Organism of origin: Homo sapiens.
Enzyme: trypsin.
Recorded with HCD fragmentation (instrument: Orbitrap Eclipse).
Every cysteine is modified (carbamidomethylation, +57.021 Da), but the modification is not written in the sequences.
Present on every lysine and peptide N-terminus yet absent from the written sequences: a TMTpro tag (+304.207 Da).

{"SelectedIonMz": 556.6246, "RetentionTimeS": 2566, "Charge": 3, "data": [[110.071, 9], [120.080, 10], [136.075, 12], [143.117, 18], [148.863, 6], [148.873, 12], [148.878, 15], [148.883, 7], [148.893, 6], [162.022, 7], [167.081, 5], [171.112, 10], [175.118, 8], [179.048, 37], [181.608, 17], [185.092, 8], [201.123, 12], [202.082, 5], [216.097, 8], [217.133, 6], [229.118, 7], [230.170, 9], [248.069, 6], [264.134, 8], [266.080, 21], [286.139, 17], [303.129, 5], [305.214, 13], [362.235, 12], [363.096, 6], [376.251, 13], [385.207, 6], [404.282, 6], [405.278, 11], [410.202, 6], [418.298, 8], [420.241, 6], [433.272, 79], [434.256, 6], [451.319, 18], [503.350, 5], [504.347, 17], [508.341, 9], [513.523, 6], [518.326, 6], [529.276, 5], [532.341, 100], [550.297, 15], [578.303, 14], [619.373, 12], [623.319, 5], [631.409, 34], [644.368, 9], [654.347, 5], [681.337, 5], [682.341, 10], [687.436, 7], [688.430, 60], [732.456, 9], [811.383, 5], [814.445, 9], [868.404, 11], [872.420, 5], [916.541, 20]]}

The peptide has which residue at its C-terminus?
Cysteine, symbol C.

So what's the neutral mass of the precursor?
Mass (neutral) 1666.852 Da, computed as (m/z − 1.00728) × 3.

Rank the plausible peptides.
GAVVGIDLGTTNSC
Confidence: 99%

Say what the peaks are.
532.341  b3
433.272  b2
688.430  b5
179.048  y1
631.409  b4
266.080  y2
916.541  b7
143.117  internal AV-CO
504.347  a3
286.139  internal GID
305.214  whole tag
362.235  b1
201.123  internal ID-CO
405.278  a2
171.112  internal AV
216.097  internal TN
229.118  internal ID
363.096  y3-NH3
248.069  y2-H2O
385.207  internal VGID
303.129  internal TNS
202.082  internal NS